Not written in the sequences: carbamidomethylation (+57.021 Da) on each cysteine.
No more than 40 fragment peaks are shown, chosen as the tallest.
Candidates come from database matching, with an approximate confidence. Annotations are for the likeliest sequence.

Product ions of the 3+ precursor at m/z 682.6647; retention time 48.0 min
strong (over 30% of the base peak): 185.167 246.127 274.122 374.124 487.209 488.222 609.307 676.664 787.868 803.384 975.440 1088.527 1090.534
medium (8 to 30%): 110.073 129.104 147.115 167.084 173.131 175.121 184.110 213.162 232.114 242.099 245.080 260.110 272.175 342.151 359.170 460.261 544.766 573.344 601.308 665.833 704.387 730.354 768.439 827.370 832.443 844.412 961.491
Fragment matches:
175.121	y1+ +R
272.175	y2+ +P
609.307	y5+ +SYS
803.384	y7+ +GH
975.440	y9+ +GD
488.222	y9++
1088.527	y10+ +L
544.766	y10++
601.308	y11++ +L
665.833	y12++ +E
730.354	y13++ +E
787.868	y14++ +D
844.412	y15++ +I
260.110	b2+ +QM
242.099	b2-H2O+
342.151	b3-NH3+
827.370	b7-H2O+
232.114	a2+
676.664	precursor-H2O+++
185.167	int(VI-CO)
213.162	int(VI)
245.080	int(DE)
374.124	int(DEE)
487.209	int(IDEE)
110.073	immonium H
Top hit: QMVIDEELLGDGHSYSPR
Confidence: near certain, 99%
Calculated monoisotopic mass: 2044.9524 Da; Mass error: +9.7 ppm; Matched intensity: 67%; Protein match: Proteasome subunit beta type-4 (PSMB4, P28070); Protein positions: 114-131; Taxon: Homo sapiens

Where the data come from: Source species: Homo sapiens. Tandem mass spectra were obtained by HCD.